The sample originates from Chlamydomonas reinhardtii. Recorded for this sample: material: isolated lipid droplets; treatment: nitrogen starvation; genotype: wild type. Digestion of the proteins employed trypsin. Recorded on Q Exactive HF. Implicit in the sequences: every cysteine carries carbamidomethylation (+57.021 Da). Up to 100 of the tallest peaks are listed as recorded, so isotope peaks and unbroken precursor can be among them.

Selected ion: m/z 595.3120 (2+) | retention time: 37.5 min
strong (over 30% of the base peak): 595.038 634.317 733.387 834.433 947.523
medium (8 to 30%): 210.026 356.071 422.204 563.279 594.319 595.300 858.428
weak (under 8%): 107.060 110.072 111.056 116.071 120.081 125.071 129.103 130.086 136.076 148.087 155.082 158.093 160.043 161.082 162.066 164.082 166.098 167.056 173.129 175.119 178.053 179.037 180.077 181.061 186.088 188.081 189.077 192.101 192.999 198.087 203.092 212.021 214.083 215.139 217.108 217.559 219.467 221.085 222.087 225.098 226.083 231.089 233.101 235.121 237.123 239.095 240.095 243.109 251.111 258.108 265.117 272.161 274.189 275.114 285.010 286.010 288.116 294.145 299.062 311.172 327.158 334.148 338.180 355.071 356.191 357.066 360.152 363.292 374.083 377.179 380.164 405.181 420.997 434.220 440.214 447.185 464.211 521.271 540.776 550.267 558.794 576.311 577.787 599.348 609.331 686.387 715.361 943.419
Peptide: QNITVAVSSDR
Reliability: 0.99
Modifications: none | Calculated mass: 1188.6099 Da | Precursor error: -0.4 ppm | Cleavages seen: 8 of 10 | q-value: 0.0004 | Source protein: F-ATPase gamma subunit (CHLRE_15g635850v5, A0A2K3CWG2) | Observed mass: 1188.609 Da | Residues whose order the peaks leave open: Q1-N2, S9-D10
Annotated peaks: 158.093 (y1-NH3); 175.119 (y1); 215.139 (IT internal); 225.098 (b2-H2O); 226.083 (b2-NH3); 243.109 (b2); 272.161 (TVA internal); 338.180 (b3-H2O); 356.191 (b3); 360.152 (y3-NH3); 377.179 (y3); 440.214 (b4-NH3); 447.185 (y4-NH3); 464.211 (y4); 563.279 (y5); 609.331 (b6-H2O); 634.317 (y6); 733.387 (y7); 834.433 (y8); 947.523 (y9)